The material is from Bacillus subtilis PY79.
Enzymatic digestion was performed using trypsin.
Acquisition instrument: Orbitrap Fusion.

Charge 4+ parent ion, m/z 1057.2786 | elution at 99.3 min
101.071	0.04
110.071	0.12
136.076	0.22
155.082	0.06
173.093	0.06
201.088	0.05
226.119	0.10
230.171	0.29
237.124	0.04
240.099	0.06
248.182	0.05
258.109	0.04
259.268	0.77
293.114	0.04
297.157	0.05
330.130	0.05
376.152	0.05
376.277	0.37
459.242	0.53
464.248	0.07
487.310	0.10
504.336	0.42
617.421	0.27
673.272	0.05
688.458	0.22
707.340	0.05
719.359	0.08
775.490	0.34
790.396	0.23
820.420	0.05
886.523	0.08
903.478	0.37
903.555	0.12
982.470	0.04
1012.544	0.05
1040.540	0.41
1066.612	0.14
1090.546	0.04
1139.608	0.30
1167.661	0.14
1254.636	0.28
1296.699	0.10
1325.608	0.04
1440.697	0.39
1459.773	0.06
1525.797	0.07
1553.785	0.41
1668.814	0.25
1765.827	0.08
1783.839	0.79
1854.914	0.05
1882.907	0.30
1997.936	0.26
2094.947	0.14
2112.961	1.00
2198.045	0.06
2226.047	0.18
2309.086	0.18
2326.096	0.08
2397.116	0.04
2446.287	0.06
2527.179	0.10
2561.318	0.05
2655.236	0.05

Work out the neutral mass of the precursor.
4225.085 Da = 4 × (m/z − 1.00728).

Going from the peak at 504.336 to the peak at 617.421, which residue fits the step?
Spacing 113.085 -> leucine or isoleucine (L/I), residue mass 113.084.

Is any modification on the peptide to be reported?
Yes, the peptide carries a TMT 6/10/11-plex tag on the N-terminus and a TMT 6/10/11-plex tag on K33.

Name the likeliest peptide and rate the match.
(+229.16)-NDPYALHVNGEIDDVDDITAEQLYETYQSAIQK(+229.16)
Confidence: 0.99
Other contenders: -

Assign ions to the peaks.
459.242 b2, 504.336 y2, 1040.540 b7, 376.277 y1, 903.478 b6, 775.490 y5, 1139.608 b8, 230.171 tag ion, 617.421 y3, 790.396 b5, 688.458 y4, 136.076 imm(Y), 2309.086 b19-NH3, 1167.661 y8, 2094.947 b17-NH3, 1066.612 y7, 110.071 imm(H), 903.555 y6, 1296.699 y9, 487.310 y2-NH3, 2326.096 b19, 719.359 b4, 1765.827 b14-NH3, 886.523 y6-NH3, 240.099 EQ-H2O internal, 1459.773 y10, 155.082 TA-H2O internal, 173.093 TA internal, 201.088 AE internal, 376.152 DPY internal, 1012.544 a7, 330.130 DDV internal, 101.071 imm(Q), 293.114 YE internal, 258.109 EQ internal